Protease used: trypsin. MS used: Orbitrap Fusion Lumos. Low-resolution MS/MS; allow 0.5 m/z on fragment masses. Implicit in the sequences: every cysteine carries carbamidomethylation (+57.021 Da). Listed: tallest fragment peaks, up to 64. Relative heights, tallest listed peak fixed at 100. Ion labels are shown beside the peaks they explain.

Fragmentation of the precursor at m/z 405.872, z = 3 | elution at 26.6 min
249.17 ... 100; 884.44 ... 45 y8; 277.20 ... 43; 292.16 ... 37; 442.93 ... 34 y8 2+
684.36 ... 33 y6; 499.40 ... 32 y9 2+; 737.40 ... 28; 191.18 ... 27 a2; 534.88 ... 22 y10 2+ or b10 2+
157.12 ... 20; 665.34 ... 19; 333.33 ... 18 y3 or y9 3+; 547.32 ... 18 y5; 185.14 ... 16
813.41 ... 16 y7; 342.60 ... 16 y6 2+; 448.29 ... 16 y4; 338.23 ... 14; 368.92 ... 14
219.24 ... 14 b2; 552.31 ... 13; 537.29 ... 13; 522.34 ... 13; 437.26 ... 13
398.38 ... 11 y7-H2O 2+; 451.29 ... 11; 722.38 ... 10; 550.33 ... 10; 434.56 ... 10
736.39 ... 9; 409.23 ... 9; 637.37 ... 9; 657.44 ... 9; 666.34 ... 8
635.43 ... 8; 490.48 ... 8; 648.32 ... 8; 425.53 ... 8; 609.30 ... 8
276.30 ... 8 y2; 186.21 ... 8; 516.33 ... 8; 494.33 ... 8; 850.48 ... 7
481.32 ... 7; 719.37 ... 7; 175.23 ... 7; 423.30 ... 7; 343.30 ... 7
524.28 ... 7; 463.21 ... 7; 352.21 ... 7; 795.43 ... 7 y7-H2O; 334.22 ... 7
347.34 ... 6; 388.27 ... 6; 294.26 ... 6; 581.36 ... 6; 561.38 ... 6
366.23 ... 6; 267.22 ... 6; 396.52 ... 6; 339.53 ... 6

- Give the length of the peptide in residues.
  11 residues in total.

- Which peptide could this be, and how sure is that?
  1. FALAEHVDGKE - confident

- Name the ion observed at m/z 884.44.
  For m/z 884.44, the assignment is y8: the last 8 residues (AEHVDGKE), charge 1+.

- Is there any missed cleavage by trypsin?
  missed=1; after K10.